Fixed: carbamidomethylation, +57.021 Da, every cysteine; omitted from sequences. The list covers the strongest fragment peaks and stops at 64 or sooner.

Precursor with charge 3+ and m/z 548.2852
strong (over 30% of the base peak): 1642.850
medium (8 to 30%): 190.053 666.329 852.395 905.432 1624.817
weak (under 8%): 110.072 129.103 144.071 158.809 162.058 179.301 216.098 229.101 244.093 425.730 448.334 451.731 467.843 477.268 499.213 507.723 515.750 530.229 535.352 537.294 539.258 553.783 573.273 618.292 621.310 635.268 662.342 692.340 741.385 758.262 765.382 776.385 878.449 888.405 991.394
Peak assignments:
ion	m/z
imm(H)	110.072
y7^2	451.731
y4	537.294
b9^2	553.783
y9^2	573.273
y5	666.329
b6	741.385
b7	878.449
Rank 1: RVLEENHVEHQPR
How sure: probable
Precursor error: +0.1 ppm | Backbone bonds with an ion: 5 of 12 | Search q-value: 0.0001 | From protein: Oxysterol-binding protein-related protein 3 (OSBPL3, Q9H4L5) | Protein positions: 841-853 | Protein's organism: Homo sapiens | Neutral mass: 1641.834 Da | Order not shown by the fragments: R1-E4, E5-N6, H10-R13

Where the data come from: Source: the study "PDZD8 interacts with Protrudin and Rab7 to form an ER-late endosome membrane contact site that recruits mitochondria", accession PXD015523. Sample: Homo sapiens. Conditions of this sample: strain: HCT116; material: cells; treatment: DSP crosslinking; extract: immunoprecipitation, on-bead tryptic digest. Proteins were subjected to digestion with trypsin. MS used: Q Exactive Plus. Fragment m/z values are singly charged equivalents where a charge could be assigned, and as recorded otherwise.